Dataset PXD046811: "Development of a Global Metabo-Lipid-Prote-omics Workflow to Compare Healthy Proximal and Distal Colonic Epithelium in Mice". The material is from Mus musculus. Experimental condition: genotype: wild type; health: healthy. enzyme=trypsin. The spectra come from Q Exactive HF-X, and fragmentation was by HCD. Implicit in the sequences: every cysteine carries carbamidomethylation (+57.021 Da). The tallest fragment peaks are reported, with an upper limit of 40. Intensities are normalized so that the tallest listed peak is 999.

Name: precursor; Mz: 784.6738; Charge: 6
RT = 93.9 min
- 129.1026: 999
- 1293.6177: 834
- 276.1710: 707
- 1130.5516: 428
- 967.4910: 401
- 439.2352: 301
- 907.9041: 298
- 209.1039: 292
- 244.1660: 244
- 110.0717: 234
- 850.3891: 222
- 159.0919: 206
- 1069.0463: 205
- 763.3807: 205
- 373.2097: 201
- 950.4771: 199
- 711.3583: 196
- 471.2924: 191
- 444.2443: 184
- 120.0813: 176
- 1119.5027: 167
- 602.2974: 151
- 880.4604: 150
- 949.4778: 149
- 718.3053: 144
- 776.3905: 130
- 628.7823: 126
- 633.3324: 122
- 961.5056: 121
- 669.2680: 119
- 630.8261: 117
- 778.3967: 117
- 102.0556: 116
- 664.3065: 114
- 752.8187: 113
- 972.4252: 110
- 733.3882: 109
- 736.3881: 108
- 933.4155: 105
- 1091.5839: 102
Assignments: 373.21: y3+ +PEK, 444.24: y4+ +A, 933.42: y9+, 1119.50: y10+ +W, 628.78: y11++ +H, 850.39: y15++, 907.90: y16++ +D, 972.43: y17++ +E, 209.10: b2+ +AH, 669.27: b6+, 752.82: b12++, 129.10: y1-H2O+, 102.06: imm. E, 110.07: imm. H, 120.08: imm. F, 159.09: imm. W
Peptide matches:
- AHEAEMWEVHFHPSNPDHLFTCSEDGSLWHWDASTDAPEK 0.90
Mods: only the fixed ones
Molecular formula: C208H284N56O67S2
Calculated mass: 4701.9979 Da
Precursor error: +0.3 ppm
Backbone bonds with an ion: 11 of 39
Source protein: Nucleoporin Nup43 (Nup43, P59235)
Protein positions: 259-298
Taxon: Mus musculus
Measured neutral mass: 4701.999 Da
Order not shown by the fragments: A1-H2, E3-M6, W7-H12, P13-S23, G26-W29, D32-D36, P38-K40
Probable co-eluting peptide: FKYYSFFDLNPK (2+), giving 244.17: y2+, 276.17: b2+, 439.24: b3+, 471.29: y4+, 602.30: b4+, 733.39: y6+, 880.46: y7+, 967.49: y8+, 1130.55: y9+, 1293.62: y10+